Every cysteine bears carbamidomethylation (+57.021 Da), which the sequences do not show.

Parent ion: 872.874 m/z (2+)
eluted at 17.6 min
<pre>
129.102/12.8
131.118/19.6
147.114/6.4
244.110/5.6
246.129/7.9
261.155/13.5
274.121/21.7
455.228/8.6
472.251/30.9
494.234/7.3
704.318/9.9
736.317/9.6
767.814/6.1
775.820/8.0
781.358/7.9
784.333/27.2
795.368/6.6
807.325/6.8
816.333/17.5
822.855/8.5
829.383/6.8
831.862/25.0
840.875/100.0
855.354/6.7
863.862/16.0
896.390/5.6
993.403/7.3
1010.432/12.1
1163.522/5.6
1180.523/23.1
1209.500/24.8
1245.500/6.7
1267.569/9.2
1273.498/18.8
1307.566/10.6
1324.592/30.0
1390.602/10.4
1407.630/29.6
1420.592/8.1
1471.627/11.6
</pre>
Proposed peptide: LCM[Oxidation]GSGLNLCEPNNK plus a sodium ion in place of a proton (+21.982 Da), site not determined
Certainty: fairly high, 90%
Taxon: Homo sapiens
Measured neutral mass: 1743.733 Da
Labelled peaks:
<pre>
129.102/12.8 y1-18
131.118/19.6 ?
147.114/6.4 y1
244.110/5.6 ?
246.129/7.9 a2
261.155/13.5 y2
274.121/21.7 b2
455.228/8.6 y4-17
472.251/30.9 y4
494.234/7.3 ?
704.318/9.9 y13-64^2
736.317/9.6 y13^2
767.814/6.1 ?
775.820/8.0 ?
781.358/7.9 ?
784.333/27.2 y14-64^2
795.368/6.6 ?
807.325/6.8 y14-18^2
816.333/17.5 y14^2
822.855/8.5 ?
829.383/6.8 ?
831.862/25.0 ?
840.875/100.0 p-64^2
855.354/6.7 ?
863.862/16.0 p-18^2
896.390/5.6 y7
993.403/7.3 y8-17
1010.432/12.1 y8
1163.522/5.6 y10-17
1180.523/23.1 ?
1209.500/24.8 b11-64
1245.500/6.7 a11
1267.569/9.2 y11
1273.498/18.8 b11
1307.566/10.6 y12-17
1324.592/30.0 y12
1390.602/10.4 ?
1407.630/29.6 y13-64
1420.592/8.1 b13-64
1471.627/11.6 y13
</pre>

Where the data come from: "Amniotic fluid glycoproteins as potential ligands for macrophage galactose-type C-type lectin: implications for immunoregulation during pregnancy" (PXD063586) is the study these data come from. Organism of origin: Homo sapiens. Conditions of this sample: material: amniotic fluid. The digesting enzyme was trypsin. The mass spectrometer used for acquisition was Orbitrap Exploris 480.